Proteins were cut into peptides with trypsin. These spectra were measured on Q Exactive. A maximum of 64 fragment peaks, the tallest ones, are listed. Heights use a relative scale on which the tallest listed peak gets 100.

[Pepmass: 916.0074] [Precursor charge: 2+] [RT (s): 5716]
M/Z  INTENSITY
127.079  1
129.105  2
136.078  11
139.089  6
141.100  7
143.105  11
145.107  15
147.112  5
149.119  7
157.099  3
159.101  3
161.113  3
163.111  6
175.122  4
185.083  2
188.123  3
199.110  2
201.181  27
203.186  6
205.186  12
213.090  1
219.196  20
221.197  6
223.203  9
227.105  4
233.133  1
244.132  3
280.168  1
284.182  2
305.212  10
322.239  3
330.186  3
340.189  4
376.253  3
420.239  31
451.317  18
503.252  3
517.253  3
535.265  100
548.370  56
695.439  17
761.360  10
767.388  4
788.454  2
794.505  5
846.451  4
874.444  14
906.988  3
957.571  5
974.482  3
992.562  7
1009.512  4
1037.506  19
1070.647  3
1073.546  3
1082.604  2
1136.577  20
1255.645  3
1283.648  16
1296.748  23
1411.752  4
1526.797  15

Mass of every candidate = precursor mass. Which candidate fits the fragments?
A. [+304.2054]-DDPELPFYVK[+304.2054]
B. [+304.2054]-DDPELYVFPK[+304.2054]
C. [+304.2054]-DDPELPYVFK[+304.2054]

[+304.2054]-DDPELYVFPK[+304.2054], option B.

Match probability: 99%
Annotation:
mz,ion
305.212,cleaved tag
420.239,b1
451.317,y1
503.252,internal PELY
517.253,b2-H2O
535.265,b2
548.370,y2
695.439,y3
761.360,b4
794.505,y4
846.451,a5
874.444,b5
957.571,y5
1009.512,a6
1037.506,b6
1070.647,y6
1136.577,b7
1255.645,a8
1283.648,b8
1296.748,y8